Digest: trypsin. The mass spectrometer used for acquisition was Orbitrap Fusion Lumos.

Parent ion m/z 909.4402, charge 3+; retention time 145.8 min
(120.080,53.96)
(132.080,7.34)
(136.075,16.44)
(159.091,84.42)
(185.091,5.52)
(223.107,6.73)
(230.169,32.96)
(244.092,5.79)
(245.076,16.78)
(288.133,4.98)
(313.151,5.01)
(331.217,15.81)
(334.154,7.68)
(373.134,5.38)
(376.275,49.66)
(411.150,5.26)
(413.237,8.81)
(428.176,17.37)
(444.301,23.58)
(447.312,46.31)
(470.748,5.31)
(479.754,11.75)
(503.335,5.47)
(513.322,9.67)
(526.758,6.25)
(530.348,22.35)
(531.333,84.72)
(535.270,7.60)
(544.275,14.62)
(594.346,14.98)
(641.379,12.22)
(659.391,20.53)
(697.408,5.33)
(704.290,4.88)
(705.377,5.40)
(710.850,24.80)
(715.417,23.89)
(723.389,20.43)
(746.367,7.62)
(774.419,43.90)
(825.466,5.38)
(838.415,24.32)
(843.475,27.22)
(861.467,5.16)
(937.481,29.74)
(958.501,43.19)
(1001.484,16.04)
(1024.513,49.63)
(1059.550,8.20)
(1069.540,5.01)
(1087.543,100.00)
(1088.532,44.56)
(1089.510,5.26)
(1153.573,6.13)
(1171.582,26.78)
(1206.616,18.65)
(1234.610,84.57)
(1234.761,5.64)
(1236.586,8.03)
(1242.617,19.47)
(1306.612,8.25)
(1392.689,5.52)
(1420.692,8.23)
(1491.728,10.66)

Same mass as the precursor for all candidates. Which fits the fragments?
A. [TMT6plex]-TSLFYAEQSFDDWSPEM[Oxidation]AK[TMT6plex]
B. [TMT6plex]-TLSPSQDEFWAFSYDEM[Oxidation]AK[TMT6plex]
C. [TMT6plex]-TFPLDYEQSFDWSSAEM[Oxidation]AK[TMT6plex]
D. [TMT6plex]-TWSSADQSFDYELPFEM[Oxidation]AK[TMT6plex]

The answer is B, [TMT6plex]-TLSPSQDEFWAFSYDEM[Oxidation]AK[TMT6plex].

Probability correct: 99%
Peak labels: Imm-F (120.080), Imm-Y (136.075), Imm-W (159.091), int(SP) (185.091), cleaved tag (230.169), int(QD) (244.092), int(DE) (245.076), int(PSQ) (313.151), b1+ (331.217), int(FW) (334.154), int(QDE) (373.134), y1+ (376.275), int(PSQD) (428.176), b2+ (444.301), y2+ (447.312), a3+ (503.335), b3-H2O+ (513.322), y3-CH4SO+ (530.348), b3+ (531.333), y3+ (594.346), y4-CH4SO+ (659.391), b5-H2O+ (697.408), int(PSQDEF) (704.290), y4-H2O+ (705.377), b5+ (715.417), y4+ (723.389), y5-CH4SO+ (774.419), b6-H2O+ (825.466), y5+ (838.415), b6+ (843.475), y6-CH4SO+ (937.481), b7+ (958.501), y6+ (1001.484), y7-CH4SO+ (1024.513), a8+ (1059.550), b8-H2O+ (1069.540), b8+ (1087.543), y8-CH4SO+ (1171.582), a9+ (1206.616), b9+ (1234.610), y9-CH4SO+ (1242.617), y9+ (1306.612), a10+ (1392.689), b10+ (1420.692), b11+ (1491.728)